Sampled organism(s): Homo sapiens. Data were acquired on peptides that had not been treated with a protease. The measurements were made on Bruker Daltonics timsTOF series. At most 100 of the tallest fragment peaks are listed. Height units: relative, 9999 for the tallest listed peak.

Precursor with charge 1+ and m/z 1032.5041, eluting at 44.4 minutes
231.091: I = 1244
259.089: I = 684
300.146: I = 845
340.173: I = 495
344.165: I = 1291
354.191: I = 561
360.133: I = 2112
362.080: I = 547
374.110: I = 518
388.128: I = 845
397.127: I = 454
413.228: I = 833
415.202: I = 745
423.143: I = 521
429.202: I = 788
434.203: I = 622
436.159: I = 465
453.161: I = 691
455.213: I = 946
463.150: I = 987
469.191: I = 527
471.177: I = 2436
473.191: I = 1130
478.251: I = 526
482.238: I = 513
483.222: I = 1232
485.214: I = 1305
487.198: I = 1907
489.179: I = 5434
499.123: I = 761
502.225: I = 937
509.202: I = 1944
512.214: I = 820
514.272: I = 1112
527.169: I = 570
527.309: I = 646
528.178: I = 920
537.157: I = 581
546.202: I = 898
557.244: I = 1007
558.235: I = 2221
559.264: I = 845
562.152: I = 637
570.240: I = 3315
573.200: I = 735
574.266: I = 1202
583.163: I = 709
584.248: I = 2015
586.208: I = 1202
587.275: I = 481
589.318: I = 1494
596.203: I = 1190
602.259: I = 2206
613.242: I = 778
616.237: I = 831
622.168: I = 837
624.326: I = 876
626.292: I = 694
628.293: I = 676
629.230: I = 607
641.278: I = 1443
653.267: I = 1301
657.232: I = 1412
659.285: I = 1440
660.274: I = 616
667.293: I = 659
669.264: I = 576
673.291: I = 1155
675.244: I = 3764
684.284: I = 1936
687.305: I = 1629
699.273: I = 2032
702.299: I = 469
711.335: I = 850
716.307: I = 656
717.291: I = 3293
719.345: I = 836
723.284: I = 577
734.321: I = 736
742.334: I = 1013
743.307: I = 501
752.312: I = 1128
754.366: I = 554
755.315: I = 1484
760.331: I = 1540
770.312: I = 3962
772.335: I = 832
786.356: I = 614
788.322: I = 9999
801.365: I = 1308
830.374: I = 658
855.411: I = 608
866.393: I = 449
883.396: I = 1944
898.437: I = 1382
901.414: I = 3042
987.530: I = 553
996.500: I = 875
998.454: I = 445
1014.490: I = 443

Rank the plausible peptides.
  TEEEIDALL (confidence 0.99)

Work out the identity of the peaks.
b2 = 231.091; b3 = 360.133; b4 = 489.179; b5 = 602.259; b6 = 717.291; b7 = 788.322; b8 = 901.414; y4-H2O = 413.228; b4-H2O = 471.177; b5-H2O = 584.248; b6-H2O = 699.273; b7-H2O = 770.312; b8-H2O = 883.396; a5 = 574.266; a7 = 760.331; parent-H2O = 1014.490; int. EEE = 388.128; int. EEID = 487.198

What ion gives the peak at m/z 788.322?
The signal at m/z 788.322 corresponds to b7, namely the first 7 residues (TEEEIDA), charge 1+.

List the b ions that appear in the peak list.
b2, b3, b4, b5, b6, b7 and b8.

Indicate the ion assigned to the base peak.
It is b7 at m/z 788.322: the first 7 residues (TEEEIDA), charge 1+.

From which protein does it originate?
S100P-binding protein (S100PBP, Q96BU1), residues 54 to 62.